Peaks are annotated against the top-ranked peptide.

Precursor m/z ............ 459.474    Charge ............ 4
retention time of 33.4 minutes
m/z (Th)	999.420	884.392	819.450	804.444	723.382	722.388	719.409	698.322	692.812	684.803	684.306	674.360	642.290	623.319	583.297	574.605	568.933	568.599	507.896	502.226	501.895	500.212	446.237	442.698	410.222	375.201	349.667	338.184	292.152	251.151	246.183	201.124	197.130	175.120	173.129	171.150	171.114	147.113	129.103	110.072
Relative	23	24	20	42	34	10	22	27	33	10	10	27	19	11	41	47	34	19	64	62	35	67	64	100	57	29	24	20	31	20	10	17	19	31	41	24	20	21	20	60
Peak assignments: 175.120 is y1 | 375.201 is y3 | 446.237 is y4 | 583.297 is y5 | 292.152 is y5++ | 698.322 is y6 | 349.667 is y6++ | 884.392 is y8 | 442.698 is y8++ | 999.420 is y9 | 500.212 is y9++ | 642.290 is y12++ | 692.812 is y13++ | 507.896 is y14+++ | 574.605 is y16+++ | 201.124 is b2 | 723.382 is b7 | 410.222 is b8-NH3++ | 173.129 is a2 | 251.151 is int(LH) | 338.184 is int(SLH) | 110.072 is immonium H
ID: LSLHTGNLDGEDHAAER
Assignment confidence: almost certain, 99%
Next best: none
Molecular formula: C75H119N25O29; Calculated monoisotopic mass: 1833.8606 Da; Bond coverage: 13 of 16; Taxon: Homo sapiens; Precursor neutral mass: 1833.867 Da

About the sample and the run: Organism: Homo sapiens. Fragmentation technique: HCD.